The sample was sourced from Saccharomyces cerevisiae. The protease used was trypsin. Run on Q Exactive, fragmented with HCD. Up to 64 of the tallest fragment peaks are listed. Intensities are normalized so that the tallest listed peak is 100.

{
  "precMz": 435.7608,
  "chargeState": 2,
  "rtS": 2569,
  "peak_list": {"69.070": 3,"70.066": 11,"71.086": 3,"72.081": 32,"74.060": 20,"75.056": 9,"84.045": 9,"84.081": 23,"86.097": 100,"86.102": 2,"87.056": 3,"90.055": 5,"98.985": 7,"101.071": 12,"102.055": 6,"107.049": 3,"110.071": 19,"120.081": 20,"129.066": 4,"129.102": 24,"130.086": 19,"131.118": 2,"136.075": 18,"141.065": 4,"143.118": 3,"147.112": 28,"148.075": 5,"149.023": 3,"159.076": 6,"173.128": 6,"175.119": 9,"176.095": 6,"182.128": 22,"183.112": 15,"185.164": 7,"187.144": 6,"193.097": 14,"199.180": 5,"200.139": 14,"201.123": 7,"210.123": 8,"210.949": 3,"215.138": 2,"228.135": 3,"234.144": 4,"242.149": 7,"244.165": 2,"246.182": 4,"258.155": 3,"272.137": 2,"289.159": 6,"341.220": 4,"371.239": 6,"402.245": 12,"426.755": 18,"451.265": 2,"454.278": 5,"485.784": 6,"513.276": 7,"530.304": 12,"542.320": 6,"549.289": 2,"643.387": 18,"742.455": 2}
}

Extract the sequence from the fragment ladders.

The precursor at m/z 435.7608, charge 2+, has a neutral mass of 869.507 Da.

y series, reading in from the C-terminus, initial value water plus a proton (19.018):
y1 175.119: +156.101 = R
y2 289.159: +114.040 = N
y3 402.245: +113.086 = L/I
y4 530.304: +128.059 = Q
y5 643.387: +113.083 = L/I
y6 742.455: +99.068 = V
From the last y ion up to MH+: 128.06 = Q

Reading from the N-terminal end, the b series starts at a proton (1.007):
b2 228.135: +227.128 = possibly A + R, or L/I + N, or Q + V
b3 341.220: +113.085 = L/I

So the match is QVLQLNR, and its mass works out to 869.508 Da. The ladders do not distinguish L from I.

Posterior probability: 0.99
Labelled peaks: 175.12 (y1), 289.16 (y2), 402.25 (y3), 530.30 (y4), 643.39 (y5), 742.46 (y6), 228.14 (b2), 341.22 (b3), 272.14 (y2-NH3), 513.28 (y4-NH3), 210.12 (b2-H2O), 451.27 (b4-H2O), 101.07 (a1), 200.14 (a2), 426.76 (parent-H2O²⁺), 72.08 (immonium V), 84.05 (immonium Q-NH3), 86.10 (immonium L/I), 87.06 (immonium N)